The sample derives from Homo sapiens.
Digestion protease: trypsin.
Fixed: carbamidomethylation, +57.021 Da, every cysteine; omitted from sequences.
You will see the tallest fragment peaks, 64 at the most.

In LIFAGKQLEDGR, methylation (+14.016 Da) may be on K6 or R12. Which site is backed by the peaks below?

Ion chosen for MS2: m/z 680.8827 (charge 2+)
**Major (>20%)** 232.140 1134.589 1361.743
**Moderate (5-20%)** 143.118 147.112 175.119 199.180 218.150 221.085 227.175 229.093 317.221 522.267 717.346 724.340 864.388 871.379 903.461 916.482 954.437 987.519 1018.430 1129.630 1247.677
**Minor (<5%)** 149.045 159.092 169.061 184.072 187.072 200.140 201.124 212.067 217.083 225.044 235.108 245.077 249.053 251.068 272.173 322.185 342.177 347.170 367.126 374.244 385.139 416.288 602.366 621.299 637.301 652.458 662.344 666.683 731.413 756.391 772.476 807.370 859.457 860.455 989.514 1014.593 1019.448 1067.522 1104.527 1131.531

It sits on K6: LIFAGK(+14.02)QLEDGR. Supporting ion data: y_1 at 175.119, y_2 at 232.140 and b_10 at 1129.630. Fit: K6, not R12.

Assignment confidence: probable
Identified fragments:
175.119 → y_1
232.140 → y_2
347.170 → y_3
717.346 → y_6
859.457 → y_7
916.482 → y_8
987.519 → y_9
1134.589 → y_10
1247.677 → y_11
227.175 → b_2
374.244 → b_3
772.476 → b_7
1014.593 → b_9
1129.630 → b_10
199.180 → a_2